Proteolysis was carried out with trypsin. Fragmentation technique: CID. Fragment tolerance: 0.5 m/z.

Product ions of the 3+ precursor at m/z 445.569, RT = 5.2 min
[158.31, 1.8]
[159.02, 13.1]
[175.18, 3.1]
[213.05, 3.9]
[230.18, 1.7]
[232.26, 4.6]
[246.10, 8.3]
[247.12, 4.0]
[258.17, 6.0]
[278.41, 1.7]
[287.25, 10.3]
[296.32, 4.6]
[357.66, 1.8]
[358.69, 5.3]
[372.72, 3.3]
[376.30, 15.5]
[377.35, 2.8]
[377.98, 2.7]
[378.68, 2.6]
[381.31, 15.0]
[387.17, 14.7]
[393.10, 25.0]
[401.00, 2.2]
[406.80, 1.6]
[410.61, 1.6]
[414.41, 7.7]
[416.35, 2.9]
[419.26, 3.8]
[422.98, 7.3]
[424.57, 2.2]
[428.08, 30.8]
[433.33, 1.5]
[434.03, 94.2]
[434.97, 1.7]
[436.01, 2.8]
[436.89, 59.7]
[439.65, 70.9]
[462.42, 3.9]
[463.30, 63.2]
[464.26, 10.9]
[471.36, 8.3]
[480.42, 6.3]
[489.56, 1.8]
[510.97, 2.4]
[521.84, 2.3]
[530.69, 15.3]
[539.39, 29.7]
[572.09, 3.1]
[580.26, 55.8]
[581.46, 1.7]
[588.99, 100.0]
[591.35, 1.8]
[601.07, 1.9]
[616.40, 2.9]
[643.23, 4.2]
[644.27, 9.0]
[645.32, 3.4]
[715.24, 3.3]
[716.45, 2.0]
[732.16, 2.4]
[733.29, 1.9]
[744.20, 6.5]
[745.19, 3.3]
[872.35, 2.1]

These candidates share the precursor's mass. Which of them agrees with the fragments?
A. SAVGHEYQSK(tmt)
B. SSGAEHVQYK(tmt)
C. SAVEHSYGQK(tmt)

A fits best.

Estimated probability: 99%
Fragment matches:
mz,ion
159.02,b2
232.26,y2 2+
258.17,b3
287.25,a4 or y3-H2O 2+
296.32,y3 2+
372.72,b7 2+
376.30,y1
377.35,y1 isotope
387.17,y8-H2O 3+ or y8-NH3 3+
393.10,y8 3+
436.89,b8 2+
439.65,precursor-H2O 3+
463.30,y2
464.26,y2 isotope
471.36,b9-H2O 2+
480.42,b9 2+
510.97,y6 2+
530.69,y7-NH3 2+ or y7-H2O 2+
539.39,y7 2+
588.99,y8 2+
872.35,b8